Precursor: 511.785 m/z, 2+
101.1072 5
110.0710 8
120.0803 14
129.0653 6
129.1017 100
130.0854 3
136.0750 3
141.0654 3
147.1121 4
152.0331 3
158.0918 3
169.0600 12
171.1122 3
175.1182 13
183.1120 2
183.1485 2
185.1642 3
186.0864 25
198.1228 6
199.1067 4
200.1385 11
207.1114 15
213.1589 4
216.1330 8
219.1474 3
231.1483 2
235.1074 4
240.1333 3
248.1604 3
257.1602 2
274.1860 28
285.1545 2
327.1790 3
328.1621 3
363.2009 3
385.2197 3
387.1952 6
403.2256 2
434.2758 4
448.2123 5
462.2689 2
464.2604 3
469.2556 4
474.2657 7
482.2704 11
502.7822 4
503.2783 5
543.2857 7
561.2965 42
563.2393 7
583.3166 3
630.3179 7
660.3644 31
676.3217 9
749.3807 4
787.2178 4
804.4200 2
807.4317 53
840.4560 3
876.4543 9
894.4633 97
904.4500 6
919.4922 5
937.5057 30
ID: KSFVSAEVR
Reliability: very high
Modifications: none
Elemental formula: C45H75N13O14
Calculated mass: 1021.5556 Da
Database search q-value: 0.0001
Taxon: Vibrio cholerae
Measured neutral mass: 1021.555 Da
Marked peaks:
894.4633,y8
807.4317,y7
561.2965,y5
660.3644,y6
274.1860,y2
207.1114,int(SF-CO)
120.0803,Imm-F
175.1182,y1
876.4543,y8-H2O
216.1330,b2
474.2657,y4
543.2857,y5-H2O
198.1228,b2-H2O
101.1072,a1
235.1074,int(SF)
434.2758,a4
502.7822,parent-H2O++
749.3807,b7
199.1067,b2-NH3
158.0918,y1-NH3
363.2009,b3
385.2197,y3-H2O
462.2689,b4
257.1602,y2-NH3
403.2256,y3

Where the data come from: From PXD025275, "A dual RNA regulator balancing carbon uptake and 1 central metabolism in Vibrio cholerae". The sample comes from Vibrio cholerae O1 biovar El Tor str. N16961. Conditions of this sample: material: cell lysate immunoprecipitate; genotype: wild type with SPA-tagged vcdP over-expression plasmid; treatment: anti-FLAG pull-down; medium: LB; time: mid-log phase. The sample was digested using trypsin. The instrument was Q Exactive Plus, and the fragmentation method was HCD.